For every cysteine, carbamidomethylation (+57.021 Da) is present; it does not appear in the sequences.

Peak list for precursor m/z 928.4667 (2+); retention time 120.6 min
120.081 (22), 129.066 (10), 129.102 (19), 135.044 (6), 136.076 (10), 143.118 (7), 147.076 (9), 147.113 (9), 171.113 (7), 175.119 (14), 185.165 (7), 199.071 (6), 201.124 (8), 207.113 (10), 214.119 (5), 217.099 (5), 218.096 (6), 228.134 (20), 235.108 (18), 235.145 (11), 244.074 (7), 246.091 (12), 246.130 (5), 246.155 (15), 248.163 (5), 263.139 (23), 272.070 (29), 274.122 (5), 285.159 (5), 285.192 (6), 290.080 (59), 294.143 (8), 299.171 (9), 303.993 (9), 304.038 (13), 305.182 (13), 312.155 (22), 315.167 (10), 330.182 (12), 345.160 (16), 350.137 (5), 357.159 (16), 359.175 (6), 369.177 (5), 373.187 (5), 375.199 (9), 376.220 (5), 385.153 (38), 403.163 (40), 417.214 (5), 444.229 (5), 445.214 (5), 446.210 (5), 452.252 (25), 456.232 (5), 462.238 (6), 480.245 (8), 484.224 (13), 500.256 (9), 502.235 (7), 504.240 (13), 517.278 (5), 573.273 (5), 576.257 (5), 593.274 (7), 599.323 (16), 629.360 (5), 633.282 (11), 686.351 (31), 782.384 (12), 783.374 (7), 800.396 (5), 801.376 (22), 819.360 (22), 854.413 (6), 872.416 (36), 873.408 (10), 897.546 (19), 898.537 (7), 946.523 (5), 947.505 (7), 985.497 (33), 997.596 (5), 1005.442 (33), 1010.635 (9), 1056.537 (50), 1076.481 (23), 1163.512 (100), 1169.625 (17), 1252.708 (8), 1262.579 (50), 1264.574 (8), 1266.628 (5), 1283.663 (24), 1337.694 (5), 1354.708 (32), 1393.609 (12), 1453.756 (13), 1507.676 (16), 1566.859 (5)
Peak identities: y1 at 147.113, y2 at 248.163, y3 at 305.182, y4 at 452.252, y5 at 599.323, y6 at 686.351, y7 at 801.376, y8 at 872.416, y9 at 985.497, y10 at 1056.537, y11 at 1169.625, y12 at 1283.663, y13 at 1354.708, y14 at 1453.756, y15 at 1566.859, b2 at 290.080, b3 at 403.163, b4 at 502.235, b5 at 573.273, b7 at 800.396, y1-H2O at 129.102, y12-NH3 at 1266.628, y13-NH3 at 1337.694, b2-H2O at 272.070, b3-H2O at 385.153, b4-H2O at 484.224, b7-H2O at 782.384, b7-NH3 at 783.374, b8-NH3 at 854.413, int VA-CO at 143.118, int VA at 171.113, int NL at 228.134, int CI at 274.122, int VAN at 285.159, int ANL at 299.171, int DSF at 350.137, int CIVA at 444.229, immonium F at 120.081
Top candidate: ECIVANLALADSFFGTK
Match confidence: 99%
Molecular formula: C83H130N20O26S
Monoisotopic mass: 1854.9186 Da
Matched intensity: 47%
Cleavages seen: 15 of 16
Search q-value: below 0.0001
Species: Helicobacter cinaedi
Precursor neutral mass: 1854.919 Da
Probably co-isolated: FSINMVSAWWEEEAR/2 at m/z 927.93, with y1 at 175.119, b2 at 235.108, y2 at 246.155, y3 at 375.199, b4 at 462.238, y4 at 504.240, b5 at 593.274, y5 at 633.282, y6 at 819.360, y7 at 1005.442, y8 at 1076.481, y9 at 1163.512, y10 at 1262.579

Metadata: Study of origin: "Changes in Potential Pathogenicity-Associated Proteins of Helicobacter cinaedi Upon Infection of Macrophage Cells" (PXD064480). The sample was sourced from Helicobacter cinaedi CCUG 18818 = ATCC BAA-847. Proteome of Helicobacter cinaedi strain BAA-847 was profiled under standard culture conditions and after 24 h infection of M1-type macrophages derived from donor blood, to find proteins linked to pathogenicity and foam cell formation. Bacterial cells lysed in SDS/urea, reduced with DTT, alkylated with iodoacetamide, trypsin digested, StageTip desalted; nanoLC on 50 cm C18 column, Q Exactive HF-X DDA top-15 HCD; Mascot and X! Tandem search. Experimental condition: strain: ATCC BAA-847. Enzyme used for proteolysis: trypsin.